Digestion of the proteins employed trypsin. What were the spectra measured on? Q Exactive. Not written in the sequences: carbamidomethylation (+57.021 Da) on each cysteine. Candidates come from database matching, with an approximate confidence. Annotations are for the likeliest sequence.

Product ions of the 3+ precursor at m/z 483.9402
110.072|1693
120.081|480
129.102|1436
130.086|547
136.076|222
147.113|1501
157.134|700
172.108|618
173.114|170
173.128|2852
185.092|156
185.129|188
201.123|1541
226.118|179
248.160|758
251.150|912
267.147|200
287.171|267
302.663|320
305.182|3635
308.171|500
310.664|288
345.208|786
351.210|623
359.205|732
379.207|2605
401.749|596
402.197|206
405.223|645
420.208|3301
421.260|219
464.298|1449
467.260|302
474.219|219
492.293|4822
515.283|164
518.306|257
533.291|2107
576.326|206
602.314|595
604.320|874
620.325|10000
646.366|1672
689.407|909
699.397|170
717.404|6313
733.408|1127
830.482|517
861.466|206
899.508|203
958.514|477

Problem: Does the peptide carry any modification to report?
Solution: Modifications to report: none.

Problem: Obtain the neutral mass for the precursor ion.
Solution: M = (m/z − 1.00728) × 3 = 1448.799 Da.

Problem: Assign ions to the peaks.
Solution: y1+ at 147.113; y2+ at 248.160; y3+ at 305.182; y4+ at 420.208; y5+ at 533.291; y5++ at 267.147; y6+ at 620.325; y6++ at 310.664; y7+ at 733.408; y9+ at 861.466; y10+ at 958.514; b4+ at 379.207; b5+ at 492.293; b7+ at 646.366; b8+ at 717.404; b8++ at 359.205; b9+ at 830.482; y1-H2O+ at 129.102; y1-NH3+ at 130.086; y3-H2O+ at 287.171; y4-H2O+ at 402.197; y5-H2O+ at 515.283; y6-H2O+ at 602.314; b8-H2O+ at 699.397; b10-H2O+ at 899.508; a4+ at 351.210; a5+ at 464.298; a8+ at 689.407; AI-CO internal at 157.134; IS-CO internal at 173.128; AI internal at 185.129; IS internal at 201.123; PGA internal at 226.118; IH internal at 251.150; GIH internal at 308.171; HLPG internal at 405.223; H immonium at 110.072

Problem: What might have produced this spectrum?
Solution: AGIHLPGAISLDGTK (confidence 99%)

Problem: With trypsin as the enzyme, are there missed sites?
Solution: No site was missed.

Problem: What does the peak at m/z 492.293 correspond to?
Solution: Peak at m/z 492.293, assigned b5+: the first 5 residues (AGIHL), charge 1+.